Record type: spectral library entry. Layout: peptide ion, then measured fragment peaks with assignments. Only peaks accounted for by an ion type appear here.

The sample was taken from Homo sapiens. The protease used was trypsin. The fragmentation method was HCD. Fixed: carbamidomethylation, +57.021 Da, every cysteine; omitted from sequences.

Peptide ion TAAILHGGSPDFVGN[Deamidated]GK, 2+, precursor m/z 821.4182
110.072  895 [imm H]
120.081  340 [imm F]
129.103  1605 [y1-18]
147.113  386 [y1]
173.093  890 [b2]
186.125  400 [y2-18]
204.135  7955 [y2]
244.130  6571 [b3]
251.150  760 [LH internal]
319.162  3490 [y3]
329.218  2025 [a4]
339.202  716 [b4-18]
357.215  6293 [b4]
358.173  643 [y4-18]
364.233  361 [ILH internal]
376.184  7284 [y4]
470.297  2280 [b5]
475.252  1612 [y5]
579.362  1624 [a6]
586.770  4544 [y12^2+]
589.345  741 [b6-18]
607.359  3416 [b6]
622.319  2234 [y6]
634.313  422 [y13-18^2+]
643.314  2803 [y13^2+]
664.386  1327 [b7]
699.852  631 [y14^2+]
735.371  1404 [y15^2+]
737.356  424 [y7]
808.432  2305 [b9]
812.406  2963 [p-18^2+]
834.401  2395 [y8]
978.453  1934 [y10]
1017.472  680 [y11-18]
1020.517  1826 [b11]
1035.477  10000 [y11]
1155.527  492 [y12-17]
1167.589  1708 [b12]
1172.538  7378 [y12]
1266.638  2784 [b13]
1285.628  2596 [y13]
1323.689  1553 [b14]
1438.711  3361 [b15]
Confidence: high

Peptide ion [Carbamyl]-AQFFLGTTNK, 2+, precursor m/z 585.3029
115.051  3599 [b1]
120.081  5723 [imm F]
129.103  3279 [y1-18]
130.087  1273 [y1-17]
147.113  1785 [y1]
215.115  1648 [a2]
226.083  328 [b2-17]
243.109  10000 [b2]
243.147  308 [y2-18]
261.157  3040 [y2]
267.150  632 [FF-28 internal]
295.145  1135 [FF internal]
362.203  1217 [y3]
373.153  628 [b3-17]
390.178  4304 [b3]
463.252  1278 [y4]
502.265  1083 [y5-18]
520.273  6274 [y5]
537.246  568 [b4]
633.359  4985 [y6]
780.427  4846 [y7]
927.498  5029 [y8]
Confidence: high